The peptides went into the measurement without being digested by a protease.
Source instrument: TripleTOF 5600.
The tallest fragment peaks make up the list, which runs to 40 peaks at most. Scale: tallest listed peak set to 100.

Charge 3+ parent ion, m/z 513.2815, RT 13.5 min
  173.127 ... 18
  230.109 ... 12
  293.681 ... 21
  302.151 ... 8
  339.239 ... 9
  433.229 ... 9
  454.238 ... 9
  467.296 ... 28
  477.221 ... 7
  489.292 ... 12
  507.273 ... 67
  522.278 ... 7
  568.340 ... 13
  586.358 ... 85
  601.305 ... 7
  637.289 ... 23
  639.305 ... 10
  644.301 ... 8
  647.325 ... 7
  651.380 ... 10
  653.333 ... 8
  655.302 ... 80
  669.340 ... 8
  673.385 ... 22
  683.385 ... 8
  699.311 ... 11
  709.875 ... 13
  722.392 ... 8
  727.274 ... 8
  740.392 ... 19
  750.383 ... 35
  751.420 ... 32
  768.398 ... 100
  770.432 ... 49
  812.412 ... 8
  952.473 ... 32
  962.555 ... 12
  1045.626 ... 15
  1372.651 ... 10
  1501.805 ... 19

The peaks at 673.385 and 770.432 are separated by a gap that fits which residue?
The two peaks differ by 97.047; this matches proline (P), residue mass 97.053.

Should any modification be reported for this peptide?
No modification to report.

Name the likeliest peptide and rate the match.
1) TVTHTDLPSPLKQT, secure, 99%

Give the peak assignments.
- 173.13: a2
- 230.11: y2-H2O
- 293.68: y5^2+
- 339.24: PLK internal
- 433.23: b8^2+
- 467.30: PLKQ internal
- 489.29: y4
- 507.27: prec-H2O^3+
- 522.28: b5-H2O
- 568.34: y5-H2O
- 586.36: y5
- 637.29: b6-H2O
- 651.38: PSPLKQ internal
- 655.30: b6
- 669.34: y12^2+
- 673.39: y6
- 709.88: b13^2+
- 740.39: a7
- 750.38: b7-H2O
- 768.40: b7
- 770.43: y7
- 952.47: b9

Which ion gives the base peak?
Peak m/z 768.398 -> b7: the first 7 residues (TVTHTDL), charge 1+.